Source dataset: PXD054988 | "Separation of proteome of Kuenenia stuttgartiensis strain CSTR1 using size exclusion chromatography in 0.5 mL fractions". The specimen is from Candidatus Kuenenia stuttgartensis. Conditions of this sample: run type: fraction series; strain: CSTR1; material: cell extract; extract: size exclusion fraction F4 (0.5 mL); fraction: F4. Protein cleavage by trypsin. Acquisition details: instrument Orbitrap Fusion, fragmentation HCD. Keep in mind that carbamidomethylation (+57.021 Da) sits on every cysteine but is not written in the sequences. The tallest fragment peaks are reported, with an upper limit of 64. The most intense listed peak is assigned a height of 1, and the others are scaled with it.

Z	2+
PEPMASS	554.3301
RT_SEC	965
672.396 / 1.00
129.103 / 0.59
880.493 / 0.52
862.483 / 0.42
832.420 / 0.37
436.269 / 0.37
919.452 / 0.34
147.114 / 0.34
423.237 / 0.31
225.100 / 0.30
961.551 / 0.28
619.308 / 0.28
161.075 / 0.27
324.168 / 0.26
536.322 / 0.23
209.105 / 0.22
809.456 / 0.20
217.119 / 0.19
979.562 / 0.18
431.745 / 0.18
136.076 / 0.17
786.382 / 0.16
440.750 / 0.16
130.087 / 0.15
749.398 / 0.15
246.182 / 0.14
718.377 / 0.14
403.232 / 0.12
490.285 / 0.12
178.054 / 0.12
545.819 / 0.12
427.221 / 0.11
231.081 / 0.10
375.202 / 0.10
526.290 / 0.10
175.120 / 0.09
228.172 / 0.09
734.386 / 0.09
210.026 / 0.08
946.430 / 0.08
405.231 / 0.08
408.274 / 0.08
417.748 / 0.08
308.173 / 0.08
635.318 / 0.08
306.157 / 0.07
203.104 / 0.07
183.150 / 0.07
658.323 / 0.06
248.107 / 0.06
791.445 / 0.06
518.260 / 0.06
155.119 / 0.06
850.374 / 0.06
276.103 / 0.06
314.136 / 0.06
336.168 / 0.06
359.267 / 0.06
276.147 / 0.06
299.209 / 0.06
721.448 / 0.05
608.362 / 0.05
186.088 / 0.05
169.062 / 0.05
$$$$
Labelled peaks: 129.103 (y1-H2O), 130.087 (y1-NH3), 147.114 (y1), 209.105 (int(AH)), 228.172 (b2), 246.182 (y2), 299.209 (b3), 306.157 (int(AHP)), 308.173 (int(VAH)), 314.136 (int(PSE)), 359.267 (y3), 375.202 (b7²⁺), 405.231 (y7²⁺), 408.274 (a4), 427.221 (int(PSEI)), 431.745 (b8²⁺), 436.269 (b4), 440.750 (y8²⁺), 490.285 (y9²⁺), 526.290 (int(PSEIV)), 545.819 (p-NH3²⁺), 672.396 (y6), 749.398 (b7), 791.445 (y7-H2O), 809.456 (y7), 862.483 (b8), 880.493 (y8), 961.551 (b9), 979.562 (y9)
Likeliest peptide: KVAHPSEIVK (prob. 0.99)
Mods: none
Calculated monoisotopic mass: 1106.6448 Da
Precursor error: +0.8 ppm
Bonds covered: 7 of 9
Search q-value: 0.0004
Precursor neutral mass: 1106.646 Da
Order taken from the database: P5-E7